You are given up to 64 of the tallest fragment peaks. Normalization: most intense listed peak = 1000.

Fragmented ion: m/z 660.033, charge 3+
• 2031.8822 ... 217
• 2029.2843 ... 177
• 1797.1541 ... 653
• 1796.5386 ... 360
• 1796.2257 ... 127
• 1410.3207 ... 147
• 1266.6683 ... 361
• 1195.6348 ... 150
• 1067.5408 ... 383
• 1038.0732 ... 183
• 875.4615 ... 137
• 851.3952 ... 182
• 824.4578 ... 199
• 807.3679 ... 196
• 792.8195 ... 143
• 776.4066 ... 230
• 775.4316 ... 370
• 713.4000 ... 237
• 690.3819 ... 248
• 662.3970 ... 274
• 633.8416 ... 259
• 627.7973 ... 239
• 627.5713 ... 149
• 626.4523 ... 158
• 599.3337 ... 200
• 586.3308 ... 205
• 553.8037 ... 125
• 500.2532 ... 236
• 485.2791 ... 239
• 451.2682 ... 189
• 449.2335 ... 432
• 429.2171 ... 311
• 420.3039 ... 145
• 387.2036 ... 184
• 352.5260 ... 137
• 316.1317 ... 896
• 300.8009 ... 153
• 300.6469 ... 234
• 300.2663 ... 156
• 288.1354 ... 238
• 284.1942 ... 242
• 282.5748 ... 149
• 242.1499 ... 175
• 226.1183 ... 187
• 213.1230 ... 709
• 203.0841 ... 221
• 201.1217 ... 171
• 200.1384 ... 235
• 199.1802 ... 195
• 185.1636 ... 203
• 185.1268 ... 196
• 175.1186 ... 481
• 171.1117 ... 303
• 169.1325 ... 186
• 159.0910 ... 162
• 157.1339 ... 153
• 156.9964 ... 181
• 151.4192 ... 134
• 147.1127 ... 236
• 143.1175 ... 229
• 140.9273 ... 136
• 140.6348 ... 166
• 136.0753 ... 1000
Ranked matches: {"[+42.0106]-AVCIAVIAKENYPLYIR": "99%"}
Molecular formula: C92H148N22O24S
Bond coverage: 11 of 16
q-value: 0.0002
Species: Homo sapiens
Residues the ladder does not order: A1-V2, E10-N11, Y12-L14, Y15-I16
Peak assignments:
- imm Y, 136.0753
- AV-CO internal, 143.1175
- AV internal, 171.1117
- y1, 175.1186
- a2, 185.1268
- AK internal, 200.1384
- VC internal, 203.0841
- b2, 213.1230
- IAV internal, 284.1942
- a3, 288.1354
- b3, 316.1317
- VCIA internal, 387.2036
- b4, 429.2171
- y3, 451.2682
- b5, 500.2532
- b6, 599.3337
- y10(2+), 633.8416
- y11(2+), 690.3819
- y13(2+), 775.4316
- y6, 824.4578
- y8, 1067.5408
- y9, 1195.6348
- y10, 1266.6683

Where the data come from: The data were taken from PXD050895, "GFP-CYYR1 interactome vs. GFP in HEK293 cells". The biological material was derived from Homo sapiens. Conditions of this sample: strain: HEK293; material: cell lysate; extract: GFP-Trap affinity pull-down. The proteins had been digested by trypsin. Fragmentation: HCD; instrument: Q Exactive HF-X.